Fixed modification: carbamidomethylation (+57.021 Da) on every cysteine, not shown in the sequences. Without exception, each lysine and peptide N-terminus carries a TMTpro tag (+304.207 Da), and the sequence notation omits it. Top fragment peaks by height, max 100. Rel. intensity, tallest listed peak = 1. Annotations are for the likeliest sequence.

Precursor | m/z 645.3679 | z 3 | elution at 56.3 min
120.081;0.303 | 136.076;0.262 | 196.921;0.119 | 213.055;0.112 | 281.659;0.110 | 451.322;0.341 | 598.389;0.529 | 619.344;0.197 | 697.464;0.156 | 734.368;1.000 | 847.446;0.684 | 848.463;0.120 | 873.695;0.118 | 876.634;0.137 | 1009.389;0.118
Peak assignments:
mz,ion
734.368,b5
847.446,b6
598.389,y2
451.322,y1
120.081,imm F
136.076,imm Y
619.344,b4
697.464,y3
First choice: GAEGDLLNYVFK (99%)
Mods: only the fixed ones
Theoretical neutral mass: 1933.0806 Da
Matched intensity: 81%
Protein match: Collagen alpha-1(XIX) chain (Col19a1, Q0VF58)
Order not fixed by the main ion series: G1-G4, L7-Y9

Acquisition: Source species: Mus musculus. Sample conditions: material: medial prefrontal cortex. Digestion was done with trypsin. Spectrometer: Orbitrap Fusion Lumos.